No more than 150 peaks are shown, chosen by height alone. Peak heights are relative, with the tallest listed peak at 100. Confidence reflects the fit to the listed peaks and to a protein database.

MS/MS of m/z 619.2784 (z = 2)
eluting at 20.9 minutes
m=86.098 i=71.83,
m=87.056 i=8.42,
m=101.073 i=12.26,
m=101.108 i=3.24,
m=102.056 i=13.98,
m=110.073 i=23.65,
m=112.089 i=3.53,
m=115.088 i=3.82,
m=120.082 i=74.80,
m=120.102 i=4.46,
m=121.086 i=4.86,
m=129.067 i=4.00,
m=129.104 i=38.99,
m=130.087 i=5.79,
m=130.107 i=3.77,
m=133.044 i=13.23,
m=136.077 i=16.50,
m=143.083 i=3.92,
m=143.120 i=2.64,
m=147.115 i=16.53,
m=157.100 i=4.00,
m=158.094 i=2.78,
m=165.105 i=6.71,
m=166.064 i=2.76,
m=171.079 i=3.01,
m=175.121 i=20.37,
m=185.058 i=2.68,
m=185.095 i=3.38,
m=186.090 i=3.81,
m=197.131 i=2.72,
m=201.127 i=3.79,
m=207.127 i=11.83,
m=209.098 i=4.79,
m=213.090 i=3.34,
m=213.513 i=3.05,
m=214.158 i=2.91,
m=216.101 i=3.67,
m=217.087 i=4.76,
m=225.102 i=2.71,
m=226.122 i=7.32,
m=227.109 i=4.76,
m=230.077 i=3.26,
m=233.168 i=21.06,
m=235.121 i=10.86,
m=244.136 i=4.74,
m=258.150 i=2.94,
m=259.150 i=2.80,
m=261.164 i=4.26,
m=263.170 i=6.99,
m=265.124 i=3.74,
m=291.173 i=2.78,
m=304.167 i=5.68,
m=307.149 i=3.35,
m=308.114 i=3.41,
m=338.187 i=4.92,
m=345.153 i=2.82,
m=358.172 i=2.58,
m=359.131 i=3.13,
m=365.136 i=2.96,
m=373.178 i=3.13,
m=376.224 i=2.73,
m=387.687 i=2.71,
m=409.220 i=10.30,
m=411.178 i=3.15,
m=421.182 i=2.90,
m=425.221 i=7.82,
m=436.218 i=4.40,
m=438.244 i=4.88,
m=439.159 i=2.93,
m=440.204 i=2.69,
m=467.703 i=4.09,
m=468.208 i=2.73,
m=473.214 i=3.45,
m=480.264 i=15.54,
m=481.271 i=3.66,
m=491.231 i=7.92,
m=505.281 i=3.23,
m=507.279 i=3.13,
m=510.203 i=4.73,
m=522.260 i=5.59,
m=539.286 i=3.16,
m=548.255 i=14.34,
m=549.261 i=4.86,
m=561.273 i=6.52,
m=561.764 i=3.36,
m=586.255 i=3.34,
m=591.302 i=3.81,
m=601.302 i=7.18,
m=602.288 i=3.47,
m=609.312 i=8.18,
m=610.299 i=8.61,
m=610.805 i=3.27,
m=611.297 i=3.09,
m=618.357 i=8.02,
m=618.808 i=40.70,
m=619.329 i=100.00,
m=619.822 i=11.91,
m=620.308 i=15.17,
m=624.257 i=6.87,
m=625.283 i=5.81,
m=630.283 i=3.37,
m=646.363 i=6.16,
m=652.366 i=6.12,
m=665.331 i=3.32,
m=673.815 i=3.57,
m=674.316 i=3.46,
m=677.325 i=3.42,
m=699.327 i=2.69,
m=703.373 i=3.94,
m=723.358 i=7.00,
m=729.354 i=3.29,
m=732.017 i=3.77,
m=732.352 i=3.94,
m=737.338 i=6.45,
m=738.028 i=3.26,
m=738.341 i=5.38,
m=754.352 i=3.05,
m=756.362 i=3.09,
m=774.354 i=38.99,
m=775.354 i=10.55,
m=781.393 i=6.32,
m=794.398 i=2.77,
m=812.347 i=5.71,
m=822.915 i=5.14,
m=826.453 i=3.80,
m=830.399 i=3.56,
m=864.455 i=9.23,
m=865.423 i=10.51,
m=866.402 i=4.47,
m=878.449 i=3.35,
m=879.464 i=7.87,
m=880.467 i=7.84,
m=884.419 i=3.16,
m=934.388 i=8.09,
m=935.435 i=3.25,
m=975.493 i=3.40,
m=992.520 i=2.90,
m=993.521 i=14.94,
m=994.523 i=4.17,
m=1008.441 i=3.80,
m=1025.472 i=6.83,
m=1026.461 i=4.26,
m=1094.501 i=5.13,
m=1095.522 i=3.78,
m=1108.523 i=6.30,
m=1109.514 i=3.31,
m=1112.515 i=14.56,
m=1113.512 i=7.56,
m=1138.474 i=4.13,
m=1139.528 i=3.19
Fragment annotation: 147.115 y1+; 307.149 y2+; 491.231 y4+; 548.255 y5+; 774.354 y7+; 387.687 y7++; 934.388 y8+; 467.703 y8++; 1138.474 y10+; 157.100 b2+; 304.167 b3+; 130.087 y1-NH3+; 473.214 y4-H2O+; 129.104 a2+; 101.108 Imm-K; 102.056 Imm-E; 120.082 Imm-F; 133.044 Imm-C(cam); 121.086 Imm-F isotope; 130.107 a2+ isotope; 468.208 y8++ isotope; 549.261 y5+ isotope; 775.354 y7+ isotope
Peptide call: VGFC(+57.02)PEGPSC(+57.02)K
P(correct): 99%
PTMs: carbamidomethylation on C4 and carbamidomethylation on C10
Formula: C52H80N14O17S2
Calculated mass: 1236.5267 Da
Intensity explained: 24%
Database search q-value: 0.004
Measured neutral mass: 1236.542 Da
Order taken from the database: P5-E6, P8-S9

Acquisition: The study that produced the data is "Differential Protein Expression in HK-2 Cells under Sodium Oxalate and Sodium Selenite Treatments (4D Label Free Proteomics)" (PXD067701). Derived from Homo sapiens. Sample conditions: strain: HK-2; material: cells. enzyme=trypsin. Measured on Q Exactive (HCD).